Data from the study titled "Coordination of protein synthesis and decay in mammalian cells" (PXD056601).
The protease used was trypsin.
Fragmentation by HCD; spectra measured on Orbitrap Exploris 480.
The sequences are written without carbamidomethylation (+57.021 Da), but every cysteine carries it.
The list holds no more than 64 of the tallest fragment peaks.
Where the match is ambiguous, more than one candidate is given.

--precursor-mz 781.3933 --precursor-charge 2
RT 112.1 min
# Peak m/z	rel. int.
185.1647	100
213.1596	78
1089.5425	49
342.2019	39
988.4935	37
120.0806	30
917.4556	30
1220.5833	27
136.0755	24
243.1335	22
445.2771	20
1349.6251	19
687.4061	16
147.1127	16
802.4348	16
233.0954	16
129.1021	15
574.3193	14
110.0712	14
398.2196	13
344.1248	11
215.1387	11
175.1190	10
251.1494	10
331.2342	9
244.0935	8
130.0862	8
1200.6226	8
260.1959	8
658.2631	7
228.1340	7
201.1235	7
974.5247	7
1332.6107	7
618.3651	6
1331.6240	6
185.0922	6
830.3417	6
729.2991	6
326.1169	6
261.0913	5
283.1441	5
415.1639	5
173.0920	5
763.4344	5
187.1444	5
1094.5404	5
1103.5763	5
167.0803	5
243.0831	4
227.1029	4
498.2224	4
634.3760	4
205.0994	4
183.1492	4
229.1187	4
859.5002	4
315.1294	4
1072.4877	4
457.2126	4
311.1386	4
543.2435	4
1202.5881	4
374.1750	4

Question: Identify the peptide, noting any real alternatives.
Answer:
1. VLEMTADDLENALK	0.99

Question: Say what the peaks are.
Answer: 185.16 is a(2), 213.16 is b(2), 1089.54 is y(10), 342.20 is b(3), 988.49 is y(9), 917.46 is y(8), 1220.58 is y(11), 243.13 is int LE, 445.28 is y(4), 1349.63 is y(12), 687.41 is y(6), 147.11 is y(1), 802.43 is y(7), 233.10 is int MT, 129.10 is y(1)-H2O, 574.32 is y(5), 215.14 is int LE-CO, 331.23 is y(3), 244.09 is int EN, 130.09 is y(1)-NH3, 260.20 is y(2), 201.12 is int DL-CO, 1331.62 is y(12)-H2O, 261.09 is int EM, 173.09 is int TA, 205.10 is int MT-CO, 229.12 is int DL, 315.13 is int ENA, 374.18 is int LEM

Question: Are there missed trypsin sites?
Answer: Count: 0.

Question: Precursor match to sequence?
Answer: That is an error of +1.0 ppm, since the calculated m/z is 781.3925.

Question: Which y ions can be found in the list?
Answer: y1, y2, y3, y4, y5, y6, y7, y8, y9, y10, y11 and y12.

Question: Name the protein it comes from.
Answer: UDP-glucuronosyltransferase 1A7 (Ugt1a7, Q6ZQM8), residues 413 to 426; it is shared, with other genes numbering 10.